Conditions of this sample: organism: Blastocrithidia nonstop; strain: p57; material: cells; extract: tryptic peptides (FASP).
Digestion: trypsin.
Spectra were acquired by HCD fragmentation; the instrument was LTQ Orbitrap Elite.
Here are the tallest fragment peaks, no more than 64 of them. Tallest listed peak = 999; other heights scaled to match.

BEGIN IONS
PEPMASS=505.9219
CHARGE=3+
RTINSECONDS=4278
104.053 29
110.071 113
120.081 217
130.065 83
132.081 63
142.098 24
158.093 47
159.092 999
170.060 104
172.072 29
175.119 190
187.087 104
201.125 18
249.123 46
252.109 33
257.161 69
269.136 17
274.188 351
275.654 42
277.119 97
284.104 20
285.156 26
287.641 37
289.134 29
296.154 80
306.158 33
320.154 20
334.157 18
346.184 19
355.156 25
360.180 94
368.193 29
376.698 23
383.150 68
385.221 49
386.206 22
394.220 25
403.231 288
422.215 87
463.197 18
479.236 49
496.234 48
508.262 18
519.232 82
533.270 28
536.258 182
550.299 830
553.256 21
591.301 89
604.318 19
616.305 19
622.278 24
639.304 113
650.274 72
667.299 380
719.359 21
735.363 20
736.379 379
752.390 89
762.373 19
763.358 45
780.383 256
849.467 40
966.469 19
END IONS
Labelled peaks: y1 +R 175.119, y2 +V 274.188, y3 +E 403.231, y4 +F 550.299, y4^2 275.654, y5 +W 736.379, y6 +L 849.467, y10^2 616.305, b2 +NG 172.072, b3 +L 285.156, b4 +H 422.215, b5 +G 479.236, b6 +G 536.258, b7 +M 667.299, b7^2 334.157, b8 +L 780.383, b9 +W 966.469, y1-NH3 158.093, y3-H2O 385.221, y3-NH3 386.206, y4-NH3 533.270, y5-NH3 719.359, y5-NH3^2 360.180, b6-NH3 519.232, b7-NH3 650.274, b8-H2O 762.373, b8-NH3 763.358, a3 257.161, a4 394.220, a6 508.262, a7 639.304, a8 752.390, int. FE-CO 249.123, int. HGG 252.109, int. FE 277.119, int. HGGM 383.150, int. WFE 463.197, immonium M 104.053, immonium H 110.071, immonium F 120.081, immonium W 159.092
Top hit: NGLHGGMLWFEVR 0.99
Calculated monoisotopic mass: 1514.7453 Da
Share of listed intensity explained: 86%
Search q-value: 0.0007